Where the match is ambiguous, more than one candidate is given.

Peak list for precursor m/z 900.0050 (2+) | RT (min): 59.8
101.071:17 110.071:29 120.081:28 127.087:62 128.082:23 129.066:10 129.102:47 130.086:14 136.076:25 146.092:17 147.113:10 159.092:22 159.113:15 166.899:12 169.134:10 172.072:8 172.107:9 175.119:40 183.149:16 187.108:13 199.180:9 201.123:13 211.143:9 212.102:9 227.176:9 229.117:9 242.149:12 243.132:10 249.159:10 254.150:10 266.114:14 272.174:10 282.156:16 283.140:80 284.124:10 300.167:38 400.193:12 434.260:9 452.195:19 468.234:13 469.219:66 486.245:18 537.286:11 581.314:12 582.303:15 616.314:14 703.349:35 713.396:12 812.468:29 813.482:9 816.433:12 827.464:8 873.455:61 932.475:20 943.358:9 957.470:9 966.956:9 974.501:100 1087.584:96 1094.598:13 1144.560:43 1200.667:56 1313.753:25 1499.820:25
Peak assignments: 101.071: immonium Q | 159.092: immonium W | 172.072: b(1) | 175.119: y(1) | 199.180: int. LL-CO | 201.123: int. IS | 227.176: int. LL | 272.174: a(2) | 282.156: b(2)-H2O | 283.140: b(2)-NH3 | 300.167: b(2) | 400.193: y(3)-NH3 | 468.234: b(3)-H2O | 469.219: b(3)-NH3 | 486.245: b(3) | 581.314: b(4)-H2O | 582.303: b(4)-NH3 | 616.314: y(5) | 703.349: y(6) | 816.433: y(7) | 873.455: y(8) | 957.470: y(9)-NH3 | 974.501: y(9) | 1087.584: y(10) | 1200.667: y(11) | 1313.753: y(12) | 1499.820: y(13)
Top hit: (+43.01)-QKWLLLTGISAQQNR (confidence 99%)
Mods: carbamylation on the N-terminus; Formula: C79H131N25O23; Intensity explained: 57%; Bond coverage: 11 of 14; Neutral mass: 1797.995 Da

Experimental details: Sample origin: Homo sapiens. Sample details: clinical group: histologically normal; time: adult; material: CD4+ T cells; extract: SDS-PAGE gel protein fractionation; method: gel fractionation, LTQ Orbitrap Velos; fraction: 37. The digestion used trypsin. Fragmented by HCD.